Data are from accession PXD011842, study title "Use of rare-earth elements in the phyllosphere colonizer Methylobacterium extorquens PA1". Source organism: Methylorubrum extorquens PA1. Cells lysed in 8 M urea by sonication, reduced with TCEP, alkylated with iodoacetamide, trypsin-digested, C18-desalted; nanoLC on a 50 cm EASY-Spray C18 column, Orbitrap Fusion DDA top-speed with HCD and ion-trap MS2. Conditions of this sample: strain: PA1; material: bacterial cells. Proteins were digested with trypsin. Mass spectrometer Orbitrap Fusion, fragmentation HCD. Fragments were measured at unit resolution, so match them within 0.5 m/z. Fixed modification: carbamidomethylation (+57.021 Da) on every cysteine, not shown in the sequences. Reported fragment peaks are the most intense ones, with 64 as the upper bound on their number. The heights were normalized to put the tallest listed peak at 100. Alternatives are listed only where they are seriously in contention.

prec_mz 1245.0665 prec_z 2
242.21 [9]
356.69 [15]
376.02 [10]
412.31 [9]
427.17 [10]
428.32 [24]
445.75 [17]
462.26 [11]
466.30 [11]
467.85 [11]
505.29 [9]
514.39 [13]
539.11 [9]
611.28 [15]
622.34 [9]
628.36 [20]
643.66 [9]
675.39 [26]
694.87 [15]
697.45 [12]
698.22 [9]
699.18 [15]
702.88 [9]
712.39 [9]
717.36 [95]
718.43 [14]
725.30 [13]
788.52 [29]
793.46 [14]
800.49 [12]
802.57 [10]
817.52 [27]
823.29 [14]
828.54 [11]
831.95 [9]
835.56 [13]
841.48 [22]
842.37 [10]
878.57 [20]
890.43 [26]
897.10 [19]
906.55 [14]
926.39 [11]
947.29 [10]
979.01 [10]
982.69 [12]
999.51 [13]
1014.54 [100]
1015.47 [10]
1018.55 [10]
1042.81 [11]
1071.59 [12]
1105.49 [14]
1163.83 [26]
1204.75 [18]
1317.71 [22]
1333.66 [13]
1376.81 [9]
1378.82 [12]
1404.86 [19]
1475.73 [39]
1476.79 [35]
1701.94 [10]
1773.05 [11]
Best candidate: FRENGSAGASQVEAAPEAPASEENA (confidence 90%)
Modifications: none | Precursor error: +3.3 ppm | Cleavages seen: 9 of 24 | Order not fixed by the main ion series: F1-A9, S10-Q11, P16-E17, P19-S21, E22-A25
Marked peaks: 462.26 [y4], 717.36 [y7], 718.43 [y7 13C], 788.52 [y8], 802.57 [b8-NH3], 890.43 [b9], 1014.54 [y10], 1015.47 [y10 13C], 1105.49 [b11], 1204.75 [b12], 1333.66 [b13], 1404.86 [b14], 1475.73 [b15], 1476.79 [b15 13C], 1701.94 [b17], 1773.05 [b18]